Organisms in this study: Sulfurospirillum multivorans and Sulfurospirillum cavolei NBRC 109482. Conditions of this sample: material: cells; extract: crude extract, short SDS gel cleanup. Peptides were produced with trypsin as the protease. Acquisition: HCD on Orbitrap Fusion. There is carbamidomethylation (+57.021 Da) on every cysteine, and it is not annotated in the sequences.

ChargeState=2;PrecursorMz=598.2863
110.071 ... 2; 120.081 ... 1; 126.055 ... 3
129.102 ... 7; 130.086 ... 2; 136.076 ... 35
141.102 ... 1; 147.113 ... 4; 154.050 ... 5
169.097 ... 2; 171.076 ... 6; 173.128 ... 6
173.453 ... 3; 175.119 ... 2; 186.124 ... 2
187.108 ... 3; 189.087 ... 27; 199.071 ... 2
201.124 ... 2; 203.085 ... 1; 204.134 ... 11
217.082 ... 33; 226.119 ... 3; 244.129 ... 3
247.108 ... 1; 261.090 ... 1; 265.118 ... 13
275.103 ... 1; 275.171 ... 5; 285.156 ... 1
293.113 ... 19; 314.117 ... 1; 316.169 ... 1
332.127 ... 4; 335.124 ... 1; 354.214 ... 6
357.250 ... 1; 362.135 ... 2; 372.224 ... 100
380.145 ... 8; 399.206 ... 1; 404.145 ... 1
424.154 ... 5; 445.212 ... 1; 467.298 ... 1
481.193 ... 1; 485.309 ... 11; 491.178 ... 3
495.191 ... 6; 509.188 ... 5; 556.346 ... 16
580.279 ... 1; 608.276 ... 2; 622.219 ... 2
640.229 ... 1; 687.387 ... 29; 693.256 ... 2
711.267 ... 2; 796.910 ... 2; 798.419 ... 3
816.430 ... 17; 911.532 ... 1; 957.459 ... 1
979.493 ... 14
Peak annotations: 147.113: y1 +K | 204.134: y2 +G | 275.171: y3 +A | 372.224: y4 +P | 485.309: y5 +I | 556.346: y6 +A | 687.387: y7 +M | 816.430: y8 +E | 979.493: y9 +Y | 217.082: b2 +SE | 380.145: b3 +Y | 509.188: b4 +E | 640.229: b5 +M | 711.267: b6 +A | 129.102: y1-H2O | 130.086: y1-NH3 | 186.124: y2-H2O | 187.108: y2-NH3 | 354.214: y4-H2O | 798.419: y8-H2O | 199.071: b2-H2O | 362.135: b3-H2O | 491.178: b4-H2O | 622.219: b5-H2O | 693.256: b6-H2O | 189.087: a2 | 481.193: a4 | 141.102: int. PA-CO | 169.097: int. PA | 203.085: int. MA | 226.119: int. PAG | 261.090: int. EM | 265.118: int. EY-CO | 275.103: int. EY-H2O | 293.113: int. EY | 314.117: int. EMA-H2O | 316.169: int. MAI | 332.127: int. EMA | 424.154: int. YEM | 445.212: int. EMAI | 495.191: int. YEMA | 136.076: imm. Y
Sequences that fit:
1. SEYEMAIPAGK (99%)
Mods: none | Molecular formula: C52H82N12O18S | Protein: Polysulfide reductase / sulfide dehydrogenase, chain A (SMUL_3282, A0AA86ARK3) | Species: Sulfurospirillum multivorans